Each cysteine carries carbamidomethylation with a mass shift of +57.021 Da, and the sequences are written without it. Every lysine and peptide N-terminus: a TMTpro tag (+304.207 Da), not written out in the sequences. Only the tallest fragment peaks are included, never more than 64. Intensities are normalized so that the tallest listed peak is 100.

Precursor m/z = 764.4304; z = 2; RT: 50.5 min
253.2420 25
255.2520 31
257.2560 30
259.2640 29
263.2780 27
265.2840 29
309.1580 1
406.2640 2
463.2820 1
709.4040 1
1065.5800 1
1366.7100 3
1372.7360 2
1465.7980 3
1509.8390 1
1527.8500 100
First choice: TGPGTTEEK
Certainty: 90%
Modifications: only the fixed ones; Chemical formula: C53[13C]14H112N12[15N]4O23; Calculated mass: 1526.8437 Da; Error: +1.6 ppm; Matched intensity: 37%; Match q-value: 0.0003; Measured neutral mass: 1526.846 Da; Stretches of unproven order: P3-T6, E7-K9
What each peak is: precursor = 1527.8500; b1 = 406.2640; y3 = 709.4040; y7 = 1065.5800; b2 = 463.2820

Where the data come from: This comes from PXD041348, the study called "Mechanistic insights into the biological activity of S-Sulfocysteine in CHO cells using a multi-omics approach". The sample comes from Cricetulus griseus. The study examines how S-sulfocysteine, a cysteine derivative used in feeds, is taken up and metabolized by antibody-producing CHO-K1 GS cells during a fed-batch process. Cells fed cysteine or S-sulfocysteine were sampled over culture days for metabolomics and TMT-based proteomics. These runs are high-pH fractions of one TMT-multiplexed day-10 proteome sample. Sample conditions: run type: fraction series; strain: CHO-K1 GS; material: cells; extract: tryptic peptides, high pH reversed-phase fraction; fraction: fraction 1. The digestion used trypsin. The peptides were measured on timsTOF Pro.